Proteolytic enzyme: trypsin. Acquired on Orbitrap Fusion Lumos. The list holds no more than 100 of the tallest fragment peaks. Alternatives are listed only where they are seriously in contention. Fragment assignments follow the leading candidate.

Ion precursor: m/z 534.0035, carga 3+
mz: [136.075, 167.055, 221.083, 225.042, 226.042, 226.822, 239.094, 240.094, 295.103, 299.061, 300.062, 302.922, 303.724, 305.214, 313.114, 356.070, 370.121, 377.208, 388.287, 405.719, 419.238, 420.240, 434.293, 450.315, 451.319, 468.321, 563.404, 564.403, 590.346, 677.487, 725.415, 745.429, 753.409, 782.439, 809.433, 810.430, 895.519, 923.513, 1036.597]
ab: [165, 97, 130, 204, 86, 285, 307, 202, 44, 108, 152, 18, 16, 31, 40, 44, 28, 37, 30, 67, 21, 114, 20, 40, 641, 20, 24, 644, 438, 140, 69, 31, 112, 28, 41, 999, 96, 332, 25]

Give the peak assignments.
* 136.08 = imm Y
* 305.21 = whole tag
* 420.24 = b1
* 434.29 = y1-NH3
* 451.32 = y1
* 564.40 = y2
* 590.35 = b3
* 677.49 = y3
* 725.42 = a4
* 753.41 = b4
* 782.44 = a5
* 810.43 = b5
* 895.52 = a6
* 923.51 = b6
* 1036.60 = b7

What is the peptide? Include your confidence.
[TMTpro]-DLGYGLLLK[TMTpro], 0.99

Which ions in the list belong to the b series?
b1, b3, b4, b5, b6 and b7.

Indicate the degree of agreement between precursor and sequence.
The m/z should be 534.0037 in theory, so the error is -0.4 ppm.